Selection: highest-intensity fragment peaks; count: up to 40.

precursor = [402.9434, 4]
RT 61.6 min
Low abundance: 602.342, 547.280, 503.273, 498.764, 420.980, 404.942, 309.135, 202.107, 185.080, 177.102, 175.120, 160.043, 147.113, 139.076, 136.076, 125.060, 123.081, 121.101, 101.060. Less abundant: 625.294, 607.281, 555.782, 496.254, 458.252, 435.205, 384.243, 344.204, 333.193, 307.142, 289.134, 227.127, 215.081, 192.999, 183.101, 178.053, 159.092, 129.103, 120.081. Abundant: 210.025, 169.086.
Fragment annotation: 120.08 -> immonium F, 496.25 -> y3, 333.19 -> y2, 625.29 -> y4, 607.28 -> y4-H2O, 129.10 -> y1-H2O, 159.09 -> immonium W, 435.21 -> b4-CH4SO, 555.78 -> y8++, 136.08 -> immonium Y, 147.11 -> y1, 498.76 -> y7++
Candidates, best first:
* M(ox)FGFNKDKEYWK - 99%
Molecular formula: C76H105N17O20S | Precursor mass error: +0.2 ppm | Cleavages seen: 6 of 11 | Source protein: ADP,ATP carrier protein (ABT, P27080) | Protein positions: 99-110

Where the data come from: The sample originates from Chlamydomonas reinhardtii. Lipid droplets isolated by sucrose gradient flotation from French-press lysed N-starved cells, detergent and salt washed, trypsin digested, nanoLC-MS/MS on Q Exactive HF, label-free. Experimental condition: material: isolated lipid droplets; treatment: nitrogen starvation; genotype: wild type. Protease used: trypsin. Source instrument: Q Exactive HF.